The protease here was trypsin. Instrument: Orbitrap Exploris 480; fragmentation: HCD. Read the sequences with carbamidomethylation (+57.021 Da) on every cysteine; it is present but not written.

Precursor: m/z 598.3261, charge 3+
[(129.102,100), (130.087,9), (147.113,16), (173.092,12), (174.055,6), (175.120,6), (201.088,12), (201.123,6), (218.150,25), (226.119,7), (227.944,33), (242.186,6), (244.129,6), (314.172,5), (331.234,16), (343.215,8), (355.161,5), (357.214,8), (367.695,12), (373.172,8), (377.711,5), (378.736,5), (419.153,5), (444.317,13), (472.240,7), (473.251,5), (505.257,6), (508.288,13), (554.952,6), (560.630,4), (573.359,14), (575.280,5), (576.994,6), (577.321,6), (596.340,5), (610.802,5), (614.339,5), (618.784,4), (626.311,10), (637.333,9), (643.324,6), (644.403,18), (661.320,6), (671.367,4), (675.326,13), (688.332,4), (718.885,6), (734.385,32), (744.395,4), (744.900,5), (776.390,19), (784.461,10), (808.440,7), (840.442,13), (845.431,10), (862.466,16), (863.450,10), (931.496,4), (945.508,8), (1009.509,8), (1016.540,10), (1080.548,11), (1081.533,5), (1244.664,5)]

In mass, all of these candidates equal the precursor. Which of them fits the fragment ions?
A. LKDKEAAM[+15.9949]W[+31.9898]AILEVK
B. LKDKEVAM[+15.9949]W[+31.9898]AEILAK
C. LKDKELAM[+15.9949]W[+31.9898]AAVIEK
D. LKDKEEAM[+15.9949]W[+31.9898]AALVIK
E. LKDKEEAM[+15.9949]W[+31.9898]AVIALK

B - LKDKEVAM[+15.9949]W[+31.9898]AEILAK.

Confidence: 90%
Identified fragments: 147.113 [y1+] | 218.150 [y2+] | 331.234 [y3+] | 444.317 [y4+] | 573.359 [y5+] | 644.403 [y6+] | 862.466 [y7+] | 1009.509 [y8+] | 505.257 [y8++] | 1080.548 [y9+] | 718.885 [y12++] | 776.390 [y13++] | 840.442 [y14++] | 560.630 [y14+++] | 242.186 [b2+] | 357.214 [b3+] | 784.461 [b7+] | 931.496 [b8+] | 575.280 [b9++] | 610.802 [b10++] | 675.326 [b11++] | 129.102 [y1-H2O+] | 130.087 [y1-NH3+] | 201.123 [y2-NH3+] | 845.431 [y7-NH3+] | 945.508 [y8-CH4SO+] | 1016.540 [y9-CH4SO+] | 744.395 [y13-CH4SO++] | 808.440 [y14-CH4SO++] | 596.340 [b5-H2O+] | 576.994 [parent-CH4SO+++] | 314.172 [internal AEI] | 355.161 [internal DKE-H2O] | 373.172 [internal DKE] | 472.240 [internal DKEV] | 744.900 [y13-CH4SO++ 13C]